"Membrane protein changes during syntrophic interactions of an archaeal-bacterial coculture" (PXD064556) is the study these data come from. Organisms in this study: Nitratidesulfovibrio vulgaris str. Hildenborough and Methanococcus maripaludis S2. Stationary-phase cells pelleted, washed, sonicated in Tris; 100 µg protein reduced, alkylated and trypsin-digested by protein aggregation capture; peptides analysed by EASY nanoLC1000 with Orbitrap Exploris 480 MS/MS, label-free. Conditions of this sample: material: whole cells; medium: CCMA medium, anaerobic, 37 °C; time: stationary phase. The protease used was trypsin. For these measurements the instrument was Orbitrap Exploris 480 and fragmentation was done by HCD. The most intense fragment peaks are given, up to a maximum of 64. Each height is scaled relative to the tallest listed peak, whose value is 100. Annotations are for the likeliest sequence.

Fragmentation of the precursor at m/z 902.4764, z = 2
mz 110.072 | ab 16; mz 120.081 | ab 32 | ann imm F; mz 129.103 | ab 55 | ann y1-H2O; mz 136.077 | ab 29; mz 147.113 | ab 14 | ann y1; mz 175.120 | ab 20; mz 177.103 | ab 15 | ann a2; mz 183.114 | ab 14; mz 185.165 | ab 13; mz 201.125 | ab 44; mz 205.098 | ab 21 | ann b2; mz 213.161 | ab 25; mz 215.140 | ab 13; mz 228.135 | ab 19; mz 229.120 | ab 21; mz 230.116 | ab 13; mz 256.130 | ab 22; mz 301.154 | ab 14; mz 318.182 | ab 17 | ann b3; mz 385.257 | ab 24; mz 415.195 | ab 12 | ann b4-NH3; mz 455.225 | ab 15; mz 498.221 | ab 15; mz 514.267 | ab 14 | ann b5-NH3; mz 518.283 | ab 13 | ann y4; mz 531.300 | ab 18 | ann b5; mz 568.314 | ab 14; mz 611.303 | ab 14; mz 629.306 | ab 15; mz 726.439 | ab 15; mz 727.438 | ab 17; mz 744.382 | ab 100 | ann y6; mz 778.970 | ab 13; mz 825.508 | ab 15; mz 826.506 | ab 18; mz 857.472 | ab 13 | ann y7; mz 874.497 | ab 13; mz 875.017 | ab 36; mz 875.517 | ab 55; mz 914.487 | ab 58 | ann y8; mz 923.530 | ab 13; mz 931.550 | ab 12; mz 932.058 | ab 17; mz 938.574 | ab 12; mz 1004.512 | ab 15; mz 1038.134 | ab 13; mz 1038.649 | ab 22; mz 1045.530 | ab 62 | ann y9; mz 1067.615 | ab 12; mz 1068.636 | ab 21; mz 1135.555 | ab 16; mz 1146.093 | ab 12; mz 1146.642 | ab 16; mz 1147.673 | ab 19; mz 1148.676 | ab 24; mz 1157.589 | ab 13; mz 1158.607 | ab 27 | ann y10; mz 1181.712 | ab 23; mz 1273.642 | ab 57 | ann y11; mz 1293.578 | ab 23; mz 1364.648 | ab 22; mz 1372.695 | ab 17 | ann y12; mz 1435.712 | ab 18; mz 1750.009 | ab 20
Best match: GFLNVDIMGLPEELEK [90%]
Mods: none
Monoisotopic mass: 1802.9124 Da
Bond coverage: 11 of 15